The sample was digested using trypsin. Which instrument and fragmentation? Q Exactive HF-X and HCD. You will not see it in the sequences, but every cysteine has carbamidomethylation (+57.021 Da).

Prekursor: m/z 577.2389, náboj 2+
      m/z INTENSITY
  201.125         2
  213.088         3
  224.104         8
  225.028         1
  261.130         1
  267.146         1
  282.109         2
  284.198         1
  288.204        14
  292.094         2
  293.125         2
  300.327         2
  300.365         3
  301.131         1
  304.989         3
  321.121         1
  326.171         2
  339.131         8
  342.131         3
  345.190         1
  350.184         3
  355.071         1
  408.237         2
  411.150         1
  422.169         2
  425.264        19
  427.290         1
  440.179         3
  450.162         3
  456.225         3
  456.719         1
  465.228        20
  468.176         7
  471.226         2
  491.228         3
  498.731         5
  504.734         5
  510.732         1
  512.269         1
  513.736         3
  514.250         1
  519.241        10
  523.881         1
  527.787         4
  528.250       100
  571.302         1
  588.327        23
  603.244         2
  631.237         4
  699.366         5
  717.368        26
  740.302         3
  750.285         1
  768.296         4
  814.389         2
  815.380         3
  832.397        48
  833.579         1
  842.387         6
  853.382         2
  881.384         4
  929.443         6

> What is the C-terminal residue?
Arginine (R).

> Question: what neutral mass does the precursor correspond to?
1152.463 Da, obtained as 2 × (m/z − 1.00728).

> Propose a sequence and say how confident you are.
GS(+79.97)PDEYHLR (very high, 99%)

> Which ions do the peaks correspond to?
mz,ion
288.204,y2
425.264,y3
588.327,y4
717.368,y5
832.397,y6
929.443,y7
465.228,y7^2+
225.028,b2
408.237,y3-NH3
571.302,y4-NH3
699.366,y5-H2O
350.184,y5-H2O^2+
814.389,y6-H2O
456.225,y7-H2O^2+
456.719,y7-NH3^2+
224.104,b3-H3PO4
339.131,b4-H3PO4
468.176,b5-H3PO4
631.237,b6-H3PO4
768.296,b7-H3PO4
881.384,b8-H3PO4
528.250,precursor-H3PO4^2+
213.088,PD internal
301.131,YH internal
342.131,PDE internal

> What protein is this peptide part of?
E3 ubiquitin-protein ligase RNF168 (RNF168, Q8IYW5), residues 469 to 477.

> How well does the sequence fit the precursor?
Error +2.7 ppm vs. calculated m/z 577.2373.